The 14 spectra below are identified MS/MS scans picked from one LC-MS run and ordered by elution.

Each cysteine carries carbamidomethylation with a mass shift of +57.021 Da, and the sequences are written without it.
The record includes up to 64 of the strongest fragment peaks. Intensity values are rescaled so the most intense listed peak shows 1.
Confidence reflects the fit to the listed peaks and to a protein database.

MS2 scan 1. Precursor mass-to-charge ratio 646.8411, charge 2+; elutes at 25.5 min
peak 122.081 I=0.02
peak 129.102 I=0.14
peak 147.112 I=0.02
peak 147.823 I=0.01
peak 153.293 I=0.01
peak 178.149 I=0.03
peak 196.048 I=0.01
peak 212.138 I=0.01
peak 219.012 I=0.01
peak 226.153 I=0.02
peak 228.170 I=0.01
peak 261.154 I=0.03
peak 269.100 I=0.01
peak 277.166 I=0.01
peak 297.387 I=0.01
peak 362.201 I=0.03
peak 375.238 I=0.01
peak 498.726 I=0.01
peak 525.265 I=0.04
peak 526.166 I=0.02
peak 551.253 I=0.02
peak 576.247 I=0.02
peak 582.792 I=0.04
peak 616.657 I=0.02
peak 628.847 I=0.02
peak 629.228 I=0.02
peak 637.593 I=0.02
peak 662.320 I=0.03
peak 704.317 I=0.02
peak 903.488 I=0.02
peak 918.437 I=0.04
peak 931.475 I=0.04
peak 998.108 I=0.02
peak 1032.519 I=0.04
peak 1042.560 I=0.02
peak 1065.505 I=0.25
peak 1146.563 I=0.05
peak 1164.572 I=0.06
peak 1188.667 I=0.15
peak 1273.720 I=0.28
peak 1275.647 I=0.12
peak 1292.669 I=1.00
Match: KVFQQHYTNK
Probability: 99%
Modified residues: none
Molecular formula: C59H89N17O16
Theoretical neutral mass: 1291.6673 Da
Bond coverage: 8 of 9
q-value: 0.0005
Stretches of unproven order: none
Fragment annotation:
y1-H2O: 129.102
y1: 147.112
b2: 228.170
y2: 261.154
y3: 362.201
b3: 375.238
y4: 525.265
y9++: 582.792
y5: 662.320
y7: 918.437
b7: 931.475
b8: 1032.519
y8: 1065.505
b9: 1146.563
y9: 1164.572
parent: 1292.669

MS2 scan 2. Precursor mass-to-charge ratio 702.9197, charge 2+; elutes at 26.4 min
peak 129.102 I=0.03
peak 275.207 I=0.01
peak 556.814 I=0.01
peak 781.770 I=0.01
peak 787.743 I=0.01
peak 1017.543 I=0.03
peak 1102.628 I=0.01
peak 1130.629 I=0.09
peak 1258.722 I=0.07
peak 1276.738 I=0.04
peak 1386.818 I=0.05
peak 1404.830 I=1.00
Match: RVFQETQKLKK
Probability: 90%
Also possible: KRTAITTPNFKK (confidence 5%)
Modified residues: none
Molecular formula: C63H109N19O17
Theoretical neutral mass: 1403.8249 Da
Bond coverage: 3 of 10
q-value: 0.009
Stretches of unproven order: R1-K8
Fragment annotation (best match):
y1-H2O: 129.102
y2: 275.207
b9-H2O++: 556.814
b8: 1017.543
b9: 1130.629
b10: 1258.722
parent: 1404.830

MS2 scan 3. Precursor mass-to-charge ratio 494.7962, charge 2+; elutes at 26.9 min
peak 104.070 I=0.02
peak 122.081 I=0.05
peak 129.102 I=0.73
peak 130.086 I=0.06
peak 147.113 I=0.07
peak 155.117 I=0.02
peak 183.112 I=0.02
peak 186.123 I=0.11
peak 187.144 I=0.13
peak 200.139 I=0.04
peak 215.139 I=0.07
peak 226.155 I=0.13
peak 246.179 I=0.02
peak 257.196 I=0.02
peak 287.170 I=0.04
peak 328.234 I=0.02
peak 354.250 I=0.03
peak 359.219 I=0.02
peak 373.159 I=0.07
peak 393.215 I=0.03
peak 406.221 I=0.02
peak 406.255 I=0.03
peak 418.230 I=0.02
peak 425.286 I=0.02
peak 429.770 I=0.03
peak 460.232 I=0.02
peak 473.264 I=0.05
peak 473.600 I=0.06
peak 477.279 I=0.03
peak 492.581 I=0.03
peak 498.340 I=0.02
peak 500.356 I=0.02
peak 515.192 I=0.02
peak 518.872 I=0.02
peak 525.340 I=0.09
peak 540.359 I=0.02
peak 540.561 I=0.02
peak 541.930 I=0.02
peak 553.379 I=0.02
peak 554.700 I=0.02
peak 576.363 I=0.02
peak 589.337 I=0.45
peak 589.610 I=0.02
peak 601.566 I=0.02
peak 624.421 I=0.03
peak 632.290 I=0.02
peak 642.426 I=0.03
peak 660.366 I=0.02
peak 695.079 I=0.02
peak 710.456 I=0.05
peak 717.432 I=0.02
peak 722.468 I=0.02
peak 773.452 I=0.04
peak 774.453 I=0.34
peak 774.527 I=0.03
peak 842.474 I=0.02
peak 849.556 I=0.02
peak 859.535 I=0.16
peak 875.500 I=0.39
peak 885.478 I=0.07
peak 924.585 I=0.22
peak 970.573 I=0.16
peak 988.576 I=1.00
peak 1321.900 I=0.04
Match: LTGKPVM[Oxidation]VK
Probability: 99%
Modified residues: oxidation on M7
Molecular formula: C44H81N11O12S
Theoretical neutral mass: 987.5787 Da
Bond coverage: 7 of 8
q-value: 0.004
Stretches of unproven order: P5-V6
Fragment annotation:
y1-H2O: 129.102
y1-NH3: 130.086
y1: 147.113
a2: 187.144
b2: 215.139
y2: 246.179
int. TGK: 287.170
y6++: 359.219
y3: 393.215
y5-CH4SO: 525.340
y5: 589.337
y7-CH4SO: 710.456
y6: 717.432
y7: 774.453
b8: 842.474
y8: 875.500

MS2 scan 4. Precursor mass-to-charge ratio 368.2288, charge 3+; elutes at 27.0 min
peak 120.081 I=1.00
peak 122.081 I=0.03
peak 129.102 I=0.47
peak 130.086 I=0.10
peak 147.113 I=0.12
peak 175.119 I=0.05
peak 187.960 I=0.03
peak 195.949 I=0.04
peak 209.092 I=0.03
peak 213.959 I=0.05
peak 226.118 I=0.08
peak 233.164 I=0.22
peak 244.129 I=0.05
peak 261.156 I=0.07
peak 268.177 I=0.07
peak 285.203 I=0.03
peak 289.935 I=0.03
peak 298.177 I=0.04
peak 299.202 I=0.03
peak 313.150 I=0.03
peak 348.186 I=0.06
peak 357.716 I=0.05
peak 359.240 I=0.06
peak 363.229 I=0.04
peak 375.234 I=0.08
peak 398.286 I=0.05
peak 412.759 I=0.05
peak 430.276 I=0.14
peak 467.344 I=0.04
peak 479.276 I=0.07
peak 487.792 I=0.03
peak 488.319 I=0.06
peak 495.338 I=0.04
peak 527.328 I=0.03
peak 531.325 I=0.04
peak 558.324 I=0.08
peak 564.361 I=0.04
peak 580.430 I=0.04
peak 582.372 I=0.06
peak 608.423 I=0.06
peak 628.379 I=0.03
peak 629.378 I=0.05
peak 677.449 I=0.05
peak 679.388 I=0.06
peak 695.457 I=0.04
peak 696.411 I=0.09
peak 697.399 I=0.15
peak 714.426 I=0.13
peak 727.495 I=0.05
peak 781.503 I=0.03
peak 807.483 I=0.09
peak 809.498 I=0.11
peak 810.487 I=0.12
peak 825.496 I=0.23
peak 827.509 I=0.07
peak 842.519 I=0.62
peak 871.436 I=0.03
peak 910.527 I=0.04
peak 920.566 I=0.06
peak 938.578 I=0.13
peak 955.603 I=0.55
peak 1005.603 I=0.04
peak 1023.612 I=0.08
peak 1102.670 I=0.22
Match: FLKRPISNK
Probability: 99%
Modified residues: none
Molecular formula: C51H87N15O12
Theoretical neutral mass: 1101.6659 Da
Bond coverage: 7 of 8
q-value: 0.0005
Stretches of unproven order: P5-I6
Fragment annotation:
imm(F): 120.081
y1-H2O: 129.102
y1-NH3: 130.086
y1: 147.113
a2: 233.164
y2-NH3: 244.129
b2: 261.156
int. KR: 285.203
int. PIS: 298.177
y3: 348.186
y6++: 357.716
int. LKR: 398.286
b7-H2O++: 412.759
int. LKRP: 495.338
y5: 558.324
y6-H2O: 696.411
y6-NH3: 697.399
y6: 714.426
b7-NH3: 825.496
b7: 842.519
y8-NH3: 938.578
y8: 955.603
parent: 1102.670

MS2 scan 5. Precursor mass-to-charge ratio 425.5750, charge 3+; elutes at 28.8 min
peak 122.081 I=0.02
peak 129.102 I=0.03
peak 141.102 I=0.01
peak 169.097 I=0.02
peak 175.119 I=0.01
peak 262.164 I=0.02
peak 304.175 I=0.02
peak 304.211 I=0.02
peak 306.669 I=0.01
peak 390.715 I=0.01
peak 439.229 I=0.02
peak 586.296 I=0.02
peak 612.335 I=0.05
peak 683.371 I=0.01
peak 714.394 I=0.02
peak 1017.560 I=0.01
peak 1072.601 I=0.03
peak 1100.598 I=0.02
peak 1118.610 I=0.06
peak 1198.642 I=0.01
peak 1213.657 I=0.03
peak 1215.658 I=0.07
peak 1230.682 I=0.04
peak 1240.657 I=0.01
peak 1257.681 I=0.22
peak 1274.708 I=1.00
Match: RTFRKFTYR
Probability: 90%
Modified residues: none
Molecular formula: C59H91N19O13
Theoretical neutral mass: 1273.7044 Da
Bond coverage: 6 of 8
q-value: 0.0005
Stretches of unproven order: F3-R4, T7-Y8
Fragment annotation:
y1: 175.119
y3: 439.229
y4: 586.296
y5: 714.394
y7: 1017.560
a8: 1072.601
b8: 1100.598
y8: 1118.610
parent: 1274.708

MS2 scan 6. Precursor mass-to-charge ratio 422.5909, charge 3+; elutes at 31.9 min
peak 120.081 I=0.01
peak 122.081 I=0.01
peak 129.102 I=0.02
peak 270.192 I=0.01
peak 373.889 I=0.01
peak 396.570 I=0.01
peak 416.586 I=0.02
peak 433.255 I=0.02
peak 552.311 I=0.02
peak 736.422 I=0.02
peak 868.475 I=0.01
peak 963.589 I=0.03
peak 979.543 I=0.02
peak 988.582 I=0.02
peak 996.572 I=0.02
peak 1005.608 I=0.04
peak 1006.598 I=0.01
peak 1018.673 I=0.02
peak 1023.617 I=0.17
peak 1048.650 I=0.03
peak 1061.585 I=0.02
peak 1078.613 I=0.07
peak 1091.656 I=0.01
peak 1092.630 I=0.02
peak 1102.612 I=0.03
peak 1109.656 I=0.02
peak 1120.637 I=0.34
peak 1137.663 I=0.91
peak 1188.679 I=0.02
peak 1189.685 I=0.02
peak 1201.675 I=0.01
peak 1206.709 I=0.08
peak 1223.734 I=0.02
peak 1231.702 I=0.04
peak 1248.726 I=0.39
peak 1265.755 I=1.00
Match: RIYFRLRNK
Probability: 90%
Modified residues: none
Molecular formula: C58H96N20O12
Theoretical neutral mass: 1264.7517 Da
Bond coverage: 5 of 8
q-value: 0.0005
Stretches of unproven order: F4-R5, L6-R7, N8-K9
Fragment annotation:
imm(F): 120.081
y1-H2O: 129.102
b2: 270.192
parent-H2O+++: 416.586
b3: 433.255
b5: 736.422
y7-NH3: 979.543
b7-NH3: 988.582
y7: 996.572
b7: 1005.608
y8-NH3: 1092.630
y8: 1109.656
parent: 1265.755

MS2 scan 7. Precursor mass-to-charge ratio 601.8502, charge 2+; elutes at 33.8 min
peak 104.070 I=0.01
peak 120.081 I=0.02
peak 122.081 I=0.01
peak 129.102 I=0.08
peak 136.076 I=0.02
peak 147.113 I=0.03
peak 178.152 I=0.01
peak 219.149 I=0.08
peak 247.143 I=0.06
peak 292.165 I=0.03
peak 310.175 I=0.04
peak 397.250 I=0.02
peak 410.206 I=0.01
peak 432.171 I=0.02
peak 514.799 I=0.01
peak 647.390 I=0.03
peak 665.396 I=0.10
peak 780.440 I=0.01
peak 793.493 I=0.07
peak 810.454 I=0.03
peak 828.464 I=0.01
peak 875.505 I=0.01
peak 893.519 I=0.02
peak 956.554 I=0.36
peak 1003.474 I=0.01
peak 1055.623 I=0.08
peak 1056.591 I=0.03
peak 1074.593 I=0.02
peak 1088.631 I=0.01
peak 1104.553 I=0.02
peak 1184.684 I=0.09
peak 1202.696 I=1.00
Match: FVYKGGKIYK
Probability: 99%
Modified residues: none
Molecular formula: C60H91N13O13
Theoretical neutral mass: 1201.6859 Da
Bond coverage: 7 of 9
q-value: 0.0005
Stretches of unproven order: G5-K7
Fragment annotation:
imm(F): 120.081
y1-H2O: 129.102
imm(Y): 136.076
y1: 147.113
a2: 219.149
b2: 247.143
y2-H2O: 292.165
y2: 310.175
y7++: 397.250
b3: 410.206
y6: 665.396
b7: 780.440
y7: 793.493
b8-H2O: 875.505
b8: 893.519
y8: 956.554
y9: 1055.623
b9: 1056.591
parent: 1202.696

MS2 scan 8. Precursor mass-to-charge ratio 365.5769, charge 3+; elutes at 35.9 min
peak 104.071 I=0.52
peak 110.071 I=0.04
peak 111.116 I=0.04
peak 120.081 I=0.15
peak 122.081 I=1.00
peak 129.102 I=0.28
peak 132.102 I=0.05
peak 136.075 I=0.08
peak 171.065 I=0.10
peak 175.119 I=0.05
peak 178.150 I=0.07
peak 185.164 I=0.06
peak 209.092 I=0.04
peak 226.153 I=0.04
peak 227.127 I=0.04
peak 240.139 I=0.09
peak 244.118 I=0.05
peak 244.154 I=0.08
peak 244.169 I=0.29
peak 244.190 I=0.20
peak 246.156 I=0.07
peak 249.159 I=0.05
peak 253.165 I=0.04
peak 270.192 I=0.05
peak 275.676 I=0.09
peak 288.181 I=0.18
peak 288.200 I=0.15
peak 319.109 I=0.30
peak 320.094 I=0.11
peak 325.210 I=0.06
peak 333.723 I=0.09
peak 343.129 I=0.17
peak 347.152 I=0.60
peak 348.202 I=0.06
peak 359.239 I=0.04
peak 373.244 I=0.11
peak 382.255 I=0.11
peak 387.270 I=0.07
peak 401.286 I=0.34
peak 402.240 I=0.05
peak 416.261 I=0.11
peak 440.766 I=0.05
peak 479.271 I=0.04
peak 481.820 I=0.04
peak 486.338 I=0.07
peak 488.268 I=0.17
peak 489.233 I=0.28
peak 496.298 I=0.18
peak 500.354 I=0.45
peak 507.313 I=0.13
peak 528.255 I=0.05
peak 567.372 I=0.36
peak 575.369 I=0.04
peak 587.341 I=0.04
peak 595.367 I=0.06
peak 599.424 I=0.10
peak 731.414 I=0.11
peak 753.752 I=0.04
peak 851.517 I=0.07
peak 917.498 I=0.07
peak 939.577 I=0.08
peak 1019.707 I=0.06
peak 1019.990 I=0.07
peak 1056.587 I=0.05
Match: RPKNVVLRL
Probability: 99%
Modified residues: none
Molecular formula: C49H91N17O11
Theoretical neutral mass: 1093.7084 Da
Bond coverage: 6 of 8
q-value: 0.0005
Stretches of unproven order: R1-K3
Fragment annotation:
y1: 132.102
b4-NH3++: 240.139
y2-H2O: 270.192
y2: 288.200
b3: 382.255
y3: 401.286
b4-NH3: 479.271
b4: 496.298
y4: 500.354
a5: 567.372
b5: 595.367
y5: 599.424

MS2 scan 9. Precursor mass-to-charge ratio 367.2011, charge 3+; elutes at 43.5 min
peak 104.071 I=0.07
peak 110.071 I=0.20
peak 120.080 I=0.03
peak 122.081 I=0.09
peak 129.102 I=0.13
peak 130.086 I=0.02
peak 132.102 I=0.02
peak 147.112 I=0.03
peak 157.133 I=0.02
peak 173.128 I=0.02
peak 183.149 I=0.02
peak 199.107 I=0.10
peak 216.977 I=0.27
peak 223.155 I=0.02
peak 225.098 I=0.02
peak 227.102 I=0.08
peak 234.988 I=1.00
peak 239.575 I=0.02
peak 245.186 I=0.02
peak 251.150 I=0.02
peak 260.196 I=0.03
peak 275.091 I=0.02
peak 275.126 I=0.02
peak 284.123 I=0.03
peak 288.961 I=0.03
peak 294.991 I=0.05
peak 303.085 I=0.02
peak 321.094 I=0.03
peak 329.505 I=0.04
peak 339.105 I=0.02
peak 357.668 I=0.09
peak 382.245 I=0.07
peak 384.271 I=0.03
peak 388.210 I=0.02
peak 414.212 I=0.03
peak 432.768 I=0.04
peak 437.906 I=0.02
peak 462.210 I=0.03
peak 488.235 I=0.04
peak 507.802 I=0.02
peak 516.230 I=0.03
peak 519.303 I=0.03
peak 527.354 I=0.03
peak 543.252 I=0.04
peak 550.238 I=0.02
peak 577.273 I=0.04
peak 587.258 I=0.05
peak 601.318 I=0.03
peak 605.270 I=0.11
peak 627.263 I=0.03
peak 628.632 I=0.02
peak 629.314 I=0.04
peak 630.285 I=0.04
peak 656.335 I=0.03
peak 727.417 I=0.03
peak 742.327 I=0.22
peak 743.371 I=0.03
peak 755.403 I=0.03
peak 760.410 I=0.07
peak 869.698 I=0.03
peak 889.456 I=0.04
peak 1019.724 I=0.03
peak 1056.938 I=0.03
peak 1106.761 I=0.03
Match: LPEGPSHHLL
Probability: 90%
Modified residues: none
Molecular formula: C50H78N14O14
Theoretical neutral mass: 1098.5822 Da
Bond coverage: 7 of 9
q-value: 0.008
Stretches of unproven order: G4-S6
Fragment annotation:
imm(H): 110.071
y1: 132.102
a2: 183.149
y2: 245.186
y9+++: 329.505
y3: 382.245
y4: 519.303
y7: 760.410
y8: 889.456

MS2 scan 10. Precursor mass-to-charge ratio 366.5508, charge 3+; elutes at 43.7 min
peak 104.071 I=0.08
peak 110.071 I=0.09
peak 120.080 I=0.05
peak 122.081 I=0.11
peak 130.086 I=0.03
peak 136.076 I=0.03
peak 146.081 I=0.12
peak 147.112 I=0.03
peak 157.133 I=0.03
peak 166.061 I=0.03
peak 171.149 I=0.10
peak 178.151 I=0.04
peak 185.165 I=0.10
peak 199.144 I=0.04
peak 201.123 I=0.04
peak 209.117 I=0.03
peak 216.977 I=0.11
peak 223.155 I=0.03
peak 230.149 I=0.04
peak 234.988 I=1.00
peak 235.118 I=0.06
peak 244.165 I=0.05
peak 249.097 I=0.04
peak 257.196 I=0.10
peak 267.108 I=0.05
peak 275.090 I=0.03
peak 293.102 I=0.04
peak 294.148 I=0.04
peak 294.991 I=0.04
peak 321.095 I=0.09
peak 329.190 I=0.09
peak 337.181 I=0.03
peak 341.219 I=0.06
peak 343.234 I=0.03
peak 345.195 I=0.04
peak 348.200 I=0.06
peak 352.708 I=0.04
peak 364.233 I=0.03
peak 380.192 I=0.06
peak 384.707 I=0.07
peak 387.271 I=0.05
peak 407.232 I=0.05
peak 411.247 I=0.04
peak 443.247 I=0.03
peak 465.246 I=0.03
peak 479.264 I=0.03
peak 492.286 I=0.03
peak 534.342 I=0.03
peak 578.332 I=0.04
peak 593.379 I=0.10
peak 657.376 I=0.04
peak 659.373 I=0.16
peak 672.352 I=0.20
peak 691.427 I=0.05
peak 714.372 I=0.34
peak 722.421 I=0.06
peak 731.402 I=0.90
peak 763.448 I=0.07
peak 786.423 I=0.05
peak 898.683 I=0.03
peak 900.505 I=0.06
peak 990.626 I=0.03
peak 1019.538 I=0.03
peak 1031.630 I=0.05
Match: IVVEHIIM[Oxidation]K
Probability: 90%
Modified residues: oxidation on M8
Molecular formula: C50H88N12O13S
Theoretical neutral mass: 1096.6315 Da
Bond coverage: 7 of 8
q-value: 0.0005
Stretches of unproven order: I1-V2
Fragment annotation:
imm(H): 110.071
y1-NH3: 130.086
y1: 147.112
a2: 185.165
y2-CH4SO: 230.149
y2: 294.148
y5++: 329.190
y3-CH4SO: 343.234
y6-H2O++: 384.707
y3: 407.232
y7-CH4SO++: 411.247
y7++: 443.247
b5: 578.332
y5-CH4SO: 593.379
y5: 657.376
b6: 691.427
y6-CH4SO: 722.421
y6: 786.423

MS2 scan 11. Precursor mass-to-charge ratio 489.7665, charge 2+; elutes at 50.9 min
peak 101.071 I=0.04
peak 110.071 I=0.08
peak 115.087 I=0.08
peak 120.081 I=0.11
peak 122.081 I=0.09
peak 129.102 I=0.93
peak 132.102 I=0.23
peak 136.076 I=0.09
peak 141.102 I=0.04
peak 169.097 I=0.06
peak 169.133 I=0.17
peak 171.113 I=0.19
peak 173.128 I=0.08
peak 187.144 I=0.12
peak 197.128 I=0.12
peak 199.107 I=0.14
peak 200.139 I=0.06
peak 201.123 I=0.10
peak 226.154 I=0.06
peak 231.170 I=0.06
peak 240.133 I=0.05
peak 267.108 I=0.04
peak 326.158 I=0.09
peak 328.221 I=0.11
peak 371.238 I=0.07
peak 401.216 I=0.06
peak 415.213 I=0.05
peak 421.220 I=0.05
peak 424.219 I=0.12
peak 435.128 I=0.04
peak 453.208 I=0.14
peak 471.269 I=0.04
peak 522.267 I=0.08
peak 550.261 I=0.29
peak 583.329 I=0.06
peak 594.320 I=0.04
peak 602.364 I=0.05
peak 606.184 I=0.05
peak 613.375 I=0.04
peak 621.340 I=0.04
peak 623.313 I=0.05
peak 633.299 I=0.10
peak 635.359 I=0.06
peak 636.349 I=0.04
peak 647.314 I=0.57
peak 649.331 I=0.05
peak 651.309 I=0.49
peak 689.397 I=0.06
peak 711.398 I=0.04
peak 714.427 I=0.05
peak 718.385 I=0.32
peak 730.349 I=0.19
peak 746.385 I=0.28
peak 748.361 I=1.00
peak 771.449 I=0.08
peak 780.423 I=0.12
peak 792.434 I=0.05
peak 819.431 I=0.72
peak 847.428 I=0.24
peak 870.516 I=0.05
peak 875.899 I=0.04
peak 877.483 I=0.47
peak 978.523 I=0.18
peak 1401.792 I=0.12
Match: TPSVHEPVL
Probability: 99%
Modified residues: none
Molecular formula: C44H71N11O14
Theoretical neutral mass: 977.5182 Da
Bond coverage: 7 of 8
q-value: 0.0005
Stretches of unproven order: S3-V4
Fragment annotation:
imm(H): 110.071
y1: 132.102
a2: 171.113
b2: 199.107
y2: 231.170
b6++: 326.158
y3: 328.221
b8-H2O++: 415.213
int. PSVH: 421.220
b8++: 424.219
int. SVHE: 453.208
b5: 522.267
int. PSVHE: 550.261
y5: 594.320
a6: 623.313
b6-H2O: 633.299
int. PSVHEP: 647.314
b6: 651.309
b7-H2O: 730.349
b7: 748.361
y7: 780.423
a8: 819.431
b8: 847.428
y8: 877.483
parent: 978.523

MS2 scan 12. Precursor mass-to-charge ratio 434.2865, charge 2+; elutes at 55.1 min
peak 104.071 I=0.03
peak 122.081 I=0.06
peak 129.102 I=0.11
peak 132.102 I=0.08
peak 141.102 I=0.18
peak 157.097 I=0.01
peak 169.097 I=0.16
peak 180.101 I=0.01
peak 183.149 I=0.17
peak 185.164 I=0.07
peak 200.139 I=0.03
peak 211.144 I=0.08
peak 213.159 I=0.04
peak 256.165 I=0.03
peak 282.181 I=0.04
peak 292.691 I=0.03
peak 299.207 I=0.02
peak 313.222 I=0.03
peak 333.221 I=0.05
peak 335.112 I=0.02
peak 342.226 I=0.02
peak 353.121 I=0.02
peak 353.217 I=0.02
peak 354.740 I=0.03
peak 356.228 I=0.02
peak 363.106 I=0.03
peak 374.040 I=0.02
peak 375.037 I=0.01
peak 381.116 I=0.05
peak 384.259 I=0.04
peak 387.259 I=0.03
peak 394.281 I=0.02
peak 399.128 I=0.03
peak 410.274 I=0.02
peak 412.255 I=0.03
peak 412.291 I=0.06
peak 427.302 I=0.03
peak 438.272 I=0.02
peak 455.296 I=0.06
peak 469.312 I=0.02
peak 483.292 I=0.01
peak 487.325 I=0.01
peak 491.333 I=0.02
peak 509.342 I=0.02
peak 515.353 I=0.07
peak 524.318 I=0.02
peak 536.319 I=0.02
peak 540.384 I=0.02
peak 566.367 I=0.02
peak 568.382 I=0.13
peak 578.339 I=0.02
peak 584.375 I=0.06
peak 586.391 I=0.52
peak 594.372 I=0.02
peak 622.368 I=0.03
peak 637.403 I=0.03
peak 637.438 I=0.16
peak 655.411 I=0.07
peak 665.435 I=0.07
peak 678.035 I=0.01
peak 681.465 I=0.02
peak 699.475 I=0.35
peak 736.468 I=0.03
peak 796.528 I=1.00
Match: APIAKVGVL
Probability: 99%
Modified residues: none
Molecular formula: C41H74N10O10
Theoretical neutral mass: 866.5589 Da
Bond coverage: 7 of 8
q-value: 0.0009
Stretches of unproven order: V6-G7
Fragment annotation:
int. VG-CO: 129.102
y1: 132.102
a2: 141.102
int. VG: 157.097
b2: 169.097
int. PI-CO: 183.149
int. AK: 200.139
int. PI: 211.144
y2-H2O: 213.159
int. VGV: 256.165
b3: 282.181
int. AKV: 299.207
int. IAK: 313.222
b4: 353.217
int. AKVG: 356.228
int. KVGV: 384.259
y4: 387.259
int. PIAK: 410.274
int. IAKV: 412.291
int. PIAKV: 509.342
y5: 515.353
int. PIAKVG: 566.367
y6: 586.391
b7: 637.403
y7: 699.475
b8: 736.468
y8: 796.528

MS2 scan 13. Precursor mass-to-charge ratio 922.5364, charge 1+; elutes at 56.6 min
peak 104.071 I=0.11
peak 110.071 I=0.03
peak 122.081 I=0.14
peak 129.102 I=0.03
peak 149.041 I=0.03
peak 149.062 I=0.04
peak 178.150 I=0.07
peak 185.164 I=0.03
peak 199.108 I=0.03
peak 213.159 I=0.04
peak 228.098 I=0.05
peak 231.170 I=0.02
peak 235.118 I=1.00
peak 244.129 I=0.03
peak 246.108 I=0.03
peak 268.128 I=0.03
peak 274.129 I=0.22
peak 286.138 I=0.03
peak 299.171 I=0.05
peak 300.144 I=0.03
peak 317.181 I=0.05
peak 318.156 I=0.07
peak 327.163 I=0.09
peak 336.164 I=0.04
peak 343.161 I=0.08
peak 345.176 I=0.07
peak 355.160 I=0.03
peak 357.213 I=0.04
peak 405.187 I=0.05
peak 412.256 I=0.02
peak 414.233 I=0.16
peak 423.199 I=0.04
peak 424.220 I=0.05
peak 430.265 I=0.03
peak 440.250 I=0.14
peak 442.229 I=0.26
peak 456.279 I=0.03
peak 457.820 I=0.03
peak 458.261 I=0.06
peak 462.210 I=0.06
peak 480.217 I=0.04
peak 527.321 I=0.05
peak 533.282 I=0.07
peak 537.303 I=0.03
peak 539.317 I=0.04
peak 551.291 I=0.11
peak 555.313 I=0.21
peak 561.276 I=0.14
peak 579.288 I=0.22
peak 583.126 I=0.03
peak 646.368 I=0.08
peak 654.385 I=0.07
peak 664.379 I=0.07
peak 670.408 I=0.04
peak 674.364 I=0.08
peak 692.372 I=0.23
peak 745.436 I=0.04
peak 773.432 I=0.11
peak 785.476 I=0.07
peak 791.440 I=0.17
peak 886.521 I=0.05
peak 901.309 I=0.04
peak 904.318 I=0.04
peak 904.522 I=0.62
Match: HPTSGVIVL
Probability: 99%
Modified residues: none
Molecular formula: C42H71N11O12
Theoretical neutral mass: 921.5284 Da
Bond coverage: 8 of 8
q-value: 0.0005
Stretches of unproven order: none
Fragment annotation:
imm(H): 110.071
int. PT: 199.108
y2-H2O: 213.159
int. TSG-H2O: 228.098
y2: 231.170
b2: 235.118
int. SGV: 244.129
int. TSG: 246.108
int. PTS-H2O: 268.128
int. PTS: 286.138
b3: 336.164
int. PTSG: 343.161
int. TSGV: 345.176
int. SGVI: 357.213
b4-H2O: 405.187
b4: 423.199
int. PTSGV: 442.229
b5-H2O: 462.210
b5: 480.217
a6: 551.291
int. PTSGVI: 555.313
b6-H2O: 561.276
b6: 579.288
a7: 664.379
y7-H2O: 670.408
b7-H2O: 674.364
b7: 692.372
b8-H2O: 773.432
y8: 785.476
b8: 791.440
parent-H2O: 904.522

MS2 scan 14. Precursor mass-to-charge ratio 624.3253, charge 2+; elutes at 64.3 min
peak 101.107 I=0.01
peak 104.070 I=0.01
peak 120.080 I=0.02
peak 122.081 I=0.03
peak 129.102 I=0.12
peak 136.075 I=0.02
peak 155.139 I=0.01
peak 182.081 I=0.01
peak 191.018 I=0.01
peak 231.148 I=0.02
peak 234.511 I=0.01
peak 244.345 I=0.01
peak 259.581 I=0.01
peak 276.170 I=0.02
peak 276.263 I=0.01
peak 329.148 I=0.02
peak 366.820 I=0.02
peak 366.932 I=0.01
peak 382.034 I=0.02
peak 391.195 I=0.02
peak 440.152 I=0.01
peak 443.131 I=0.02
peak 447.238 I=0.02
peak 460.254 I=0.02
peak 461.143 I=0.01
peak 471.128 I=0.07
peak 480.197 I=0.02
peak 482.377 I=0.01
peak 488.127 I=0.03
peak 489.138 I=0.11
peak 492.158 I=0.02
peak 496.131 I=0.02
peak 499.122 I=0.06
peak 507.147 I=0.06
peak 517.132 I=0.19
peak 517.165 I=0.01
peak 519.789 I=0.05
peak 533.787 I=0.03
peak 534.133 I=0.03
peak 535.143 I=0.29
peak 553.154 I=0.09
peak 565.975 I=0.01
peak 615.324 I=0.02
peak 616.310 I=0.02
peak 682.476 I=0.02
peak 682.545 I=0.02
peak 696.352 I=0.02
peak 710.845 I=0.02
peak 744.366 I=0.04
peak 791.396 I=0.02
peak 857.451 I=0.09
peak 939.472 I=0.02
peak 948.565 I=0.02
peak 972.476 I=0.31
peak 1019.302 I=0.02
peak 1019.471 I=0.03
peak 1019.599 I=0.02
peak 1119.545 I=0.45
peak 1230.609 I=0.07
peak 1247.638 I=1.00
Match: KFDLSRATFY
Probability: 99%
Modified residues: none
Molecular formula: C59H86N14O16
Theoretical neutral mass: 1246.6346 Da
Bond coverage: 6 of 9
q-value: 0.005
Stretches of unproven order: S5-T8
Fragment annotation:
a1: 101.107
imm(F): 120.080
imm(Y): 136.075
y1: 182.081
b2: 276.170
y2: 329.148
b3: 391.195
b8++: 460.254
b9++: 533.787
parent-H2O++: 615.324
y6: 744.366
y7: 857.451
y8: 972.476
y9: 1119.545
parent: 1247.638

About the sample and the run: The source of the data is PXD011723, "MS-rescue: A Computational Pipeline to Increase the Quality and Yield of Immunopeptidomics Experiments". The sample was obtained from Homo sapiens. Note that the peptides were measured with no protease digestion. Spectra from Orbitrap Fusion Lumos.